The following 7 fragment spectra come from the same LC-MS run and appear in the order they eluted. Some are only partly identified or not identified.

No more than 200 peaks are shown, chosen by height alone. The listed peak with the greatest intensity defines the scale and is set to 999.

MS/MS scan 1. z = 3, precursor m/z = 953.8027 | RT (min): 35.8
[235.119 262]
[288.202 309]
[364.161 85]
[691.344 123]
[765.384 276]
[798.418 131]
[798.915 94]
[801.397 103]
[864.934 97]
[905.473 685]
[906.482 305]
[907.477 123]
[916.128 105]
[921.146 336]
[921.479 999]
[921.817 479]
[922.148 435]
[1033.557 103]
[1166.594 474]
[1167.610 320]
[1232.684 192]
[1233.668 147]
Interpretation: KLNVYRGS(ph)EHPHEAQKPEVYELR
Assignment confidence: 0.60
Not ruled out: nothing close
Matched peaks:
921.48 precursor-98^3 isotope
905.47 y7
921.82 precursor-98^3 2nd isotope
1166.59 b10-98
922.15 precursor-98^3 3rd isotope
921.15 precursor-98^3
288.20 y2
906.48 y7 isotope
765.38 b13-98^2
235.12 internal HP
1232.68 y10
798.42 y13^2
1033.56 y8
864.93 b15-98^2
798.92 y13^2 isotope
364.16 internal EHP

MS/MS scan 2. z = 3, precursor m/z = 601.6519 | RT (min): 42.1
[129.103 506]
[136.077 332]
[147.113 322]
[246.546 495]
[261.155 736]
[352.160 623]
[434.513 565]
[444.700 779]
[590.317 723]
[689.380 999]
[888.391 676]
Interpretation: HLHEEGANLIVTDINK
Assignment confidence: 0.90
Not ruled out: nothing close
Molecular formula: C78H127N23O26; Backbone bonds with an ion: 6 of 15; Stretches of unproven order: H1-G6, A7-N8, T12-I14
Matched peaks:
689.38 y6
444.70 b8^2
261.16 y2
590.32 y5
888.39 b8
352.16 b6^2
129.10 y1-18
147.11 y1

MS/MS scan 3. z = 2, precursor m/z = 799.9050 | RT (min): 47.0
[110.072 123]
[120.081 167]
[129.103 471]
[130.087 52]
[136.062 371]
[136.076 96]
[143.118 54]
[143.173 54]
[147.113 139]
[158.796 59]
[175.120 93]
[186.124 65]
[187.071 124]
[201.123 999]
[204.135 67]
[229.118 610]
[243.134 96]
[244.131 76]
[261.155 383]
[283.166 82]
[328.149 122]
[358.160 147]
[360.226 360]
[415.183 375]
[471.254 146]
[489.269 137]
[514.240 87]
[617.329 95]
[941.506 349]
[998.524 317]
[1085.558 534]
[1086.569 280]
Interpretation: DLEGVSGPNLQEVGGK
Assignment confidence: 0.99
Not ruled out: nothing close
Molecular formula: C67H111N19O26; Backbone bonds with an ion: 12 of 15; Stretches of unproven order: D1-L2, P8-L10
Matched peaks:
201.12 a2
229.12 b2
1085.56 y11
129.10 y1-18
261.16 y3
415.18 b4
360.23 y4
941.51 y9
998.52 y10
1086.57 y11 isotope
358.16 b3
471.25 y9^2
147.11 y1
489.27 y5
187.07 internal EG
243.13 internal LE
617.33 y6
244.13 y3-17
204.14 y2
186.12 y2-18
130.09 y1-17

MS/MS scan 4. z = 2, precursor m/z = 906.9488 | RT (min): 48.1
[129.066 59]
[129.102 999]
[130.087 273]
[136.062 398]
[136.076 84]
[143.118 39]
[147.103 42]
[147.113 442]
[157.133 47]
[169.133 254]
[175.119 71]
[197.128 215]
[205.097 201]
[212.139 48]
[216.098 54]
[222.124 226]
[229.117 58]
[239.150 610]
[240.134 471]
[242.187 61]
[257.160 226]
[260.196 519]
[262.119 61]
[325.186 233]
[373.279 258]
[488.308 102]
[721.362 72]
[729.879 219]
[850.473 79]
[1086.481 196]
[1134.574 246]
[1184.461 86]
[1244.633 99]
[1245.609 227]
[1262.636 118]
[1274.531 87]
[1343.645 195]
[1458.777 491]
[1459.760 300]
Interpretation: KQPVQSNT(ph)TNFDILK
Assignment confidence: 0.50
Not ruled out: KQPVQS(ph)NTTNFDILK [0.35]; KQPVQSNTT(ph)NFDILK [0.15]
Same sequence; the site is what is uncertain.
Matched peaks (best match):
129.10 y1-18
239.15 b2-18
260.20 y2
240.13 b2-17
147.11 y1
130.09 y1-17
373.28 y3
169.13 internal PV-28
1134.57 y10-98
325.19 internal QPV
257.16 b2
729.88 y13-98^2
197.13 internal PV
1262.64 y11-98
488.31 y4
850.47 y7
242.19 y2-18
262.12 internal NF
229.12 internal DI
216.10 internal QS

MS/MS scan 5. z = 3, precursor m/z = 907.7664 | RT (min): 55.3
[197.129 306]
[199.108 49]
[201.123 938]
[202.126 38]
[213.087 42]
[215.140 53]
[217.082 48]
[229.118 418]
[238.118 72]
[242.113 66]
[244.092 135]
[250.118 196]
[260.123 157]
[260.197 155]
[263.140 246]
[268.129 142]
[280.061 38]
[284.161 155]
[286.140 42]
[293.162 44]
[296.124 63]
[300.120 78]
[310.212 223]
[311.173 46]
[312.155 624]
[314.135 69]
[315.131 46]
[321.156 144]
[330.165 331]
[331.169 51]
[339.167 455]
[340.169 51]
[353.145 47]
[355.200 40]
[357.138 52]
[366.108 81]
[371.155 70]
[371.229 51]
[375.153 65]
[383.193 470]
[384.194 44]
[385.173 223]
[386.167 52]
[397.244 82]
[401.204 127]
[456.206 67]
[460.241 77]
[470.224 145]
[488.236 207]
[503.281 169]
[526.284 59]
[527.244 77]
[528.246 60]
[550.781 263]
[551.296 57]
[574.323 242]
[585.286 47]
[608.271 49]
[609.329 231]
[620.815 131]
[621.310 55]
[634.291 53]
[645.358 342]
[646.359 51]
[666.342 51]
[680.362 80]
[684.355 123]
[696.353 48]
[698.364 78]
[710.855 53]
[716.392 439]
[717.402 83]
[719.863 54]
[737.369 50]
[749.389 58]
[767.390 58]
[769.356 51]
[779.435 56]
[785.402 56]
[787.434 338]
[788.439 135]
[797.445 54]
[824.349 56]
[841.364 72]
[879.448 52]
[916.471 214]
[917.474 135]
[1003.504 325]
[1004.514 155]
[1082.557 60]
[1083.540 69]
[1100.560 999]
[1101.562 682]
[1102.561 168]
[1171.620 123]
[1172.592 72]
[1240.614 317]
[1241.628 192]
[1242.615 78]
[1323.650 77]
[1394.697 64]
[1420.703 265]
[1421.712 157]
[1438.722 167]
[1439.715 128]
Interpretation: DITASPVLSETAPTS(ph)APSEAAAANEIK
Assignment confidence: 0.85
Not ruled out: DITASPVLSETAPT(ph)SAPSEAAAANEIK [0.10]
Same sequence; the site is what is uncertain.
Molecular formula: C112H186N29O47P; Backbone bonds with an ion: 16 of 26; Stretches of unproven order: D1-I2, S9-A16, N24-E25, I26-K27
Matched peaks (best match):
1100.56 y11
201.12 a2
1101.56 y11 isotope
312.16 b3-18
383.19 b4-18
716.39 y7
229.12 b2
645.36 y6
787.43 y8
330.17 b3
1003.50 y10
1240.61 y13-98
197.13 internal PV
550.78 y11^2
574.32 y5
385.17 internal APSE
310.21 internal PVL
916.47 y9
488.24 b5
503.28 y4
1102.56 y11 2nd isotope
1438.72 y15-98
260.12 internal TAS
1004.51 y10 isotope
260.20 y2
284.16 internal SPV
470.22 b5-18
917.47 y9 isotope
244.09 internal NE
788.44 y8 isotope
620.82 y13-98^2
1439.72 y15-98 isotope
401.20 b4
684.36 b7
717.40 y7 isotope
397.24 internal SPVL
366.11 internal PTS(ph)
527.24 internal PSEAAA
460.24 a5
314.14 internal PSE
1083.54 y11-17
456.21 internal PSEAA
242.11 internal TAS-18
296.12 internal PSE-18
1082.56 y11-18
526.28 internal PVLSE
779.44 b8-18
719.86 y15-98^2
797.45 b8
215.14 internal IT
386.17 internal AANE
646.36 y6 isotope
371.23 y3-18
331.17 b3 isotope
666.34 b7-18
199.11 internal PT
217.08 internal SE
585.29 b6
315.13 internal ANE
384.19 b4-18 isotope
355.20 internal ASPV
202.13 a2 isotope

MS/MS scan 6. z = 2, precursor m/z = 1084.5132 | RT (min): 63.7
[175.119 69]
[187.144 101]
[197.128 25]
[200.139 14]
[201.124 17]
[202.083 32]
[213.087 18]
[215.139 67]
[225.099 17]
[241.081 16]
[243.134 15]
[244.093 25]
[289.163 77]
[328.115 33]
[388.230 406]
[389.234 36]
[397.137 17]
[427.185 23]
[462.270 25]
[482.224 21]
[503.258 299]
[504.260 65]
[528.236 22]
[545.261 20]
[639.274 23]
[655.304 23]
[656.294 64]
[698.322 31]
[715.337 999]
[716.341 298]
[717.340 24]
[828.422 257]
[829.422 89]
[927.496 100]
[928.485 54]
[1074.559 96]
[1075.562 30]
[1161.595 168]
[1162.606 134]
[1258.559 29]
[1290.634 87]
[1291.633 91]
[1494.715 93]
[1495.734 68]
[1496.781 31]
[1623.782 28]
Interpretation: TLSNEEGFESFVIPDDVGGR
Assignment confidence: 0.99
Not ruled out: nothing close
Molecular formula: C94H142N24O35; Backbone bonds with an ion: 13 of 19; Stretches of unproven order: T1-L2, S3-E5, G7-F8, P14-D15
Matched peaks:
715.34 y7
388.23 y4
503.26 y5
716.34 y7 isotope
828.42 y8
1161.60 y11
1162.61 y11 isotope
187.14 a2
927.50 y9
1074.56 y10
1494.72 y14
1291.63 y12 isotope
829.42 y8 isotope
1290.63 y12
289.16 y3
175.12 y1
215.14 b2
504.26 y5 isotope
656.29 b6-18
389.23 y4 isotope
328.12 internal PDD
202.08 internal SN
1075.56 y10 isotope
244.09 internal NE
197.13 b2-18
717.34 y7 2nd isotope
427.19 internal PDDV
528.24 b5-17
545.26 b5
213.09 internal PD
201.12 internal LS

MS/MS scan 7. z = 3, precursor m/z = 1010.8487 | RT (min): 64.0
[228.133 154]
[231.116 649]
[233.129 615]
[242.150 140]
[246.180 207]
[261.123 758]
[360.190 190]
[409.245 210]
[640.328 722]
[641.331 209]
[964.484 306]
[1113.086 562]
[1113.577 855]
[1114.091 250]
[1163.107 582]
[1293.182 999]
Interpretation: VMTDPYVGKLTFFRVYSGTLDSGSYVK
Assignment confidence: 0.60
Not ruled out: nothing close
Matched peaks:
640.33 y6
231.12 b2
1113.09 y20^2
409.25 y3
641.33 y6 isotope
246.18 y2
360.19 internal PYV

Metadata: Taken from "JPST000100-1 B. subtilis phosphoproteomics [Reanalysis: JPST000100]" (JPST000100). Taxon: Bacillus subtilis. Experimental condition: extract: phosphopeptide enrichment. Digestion enzyme: trypsin. MS used: TripleTOF 5600.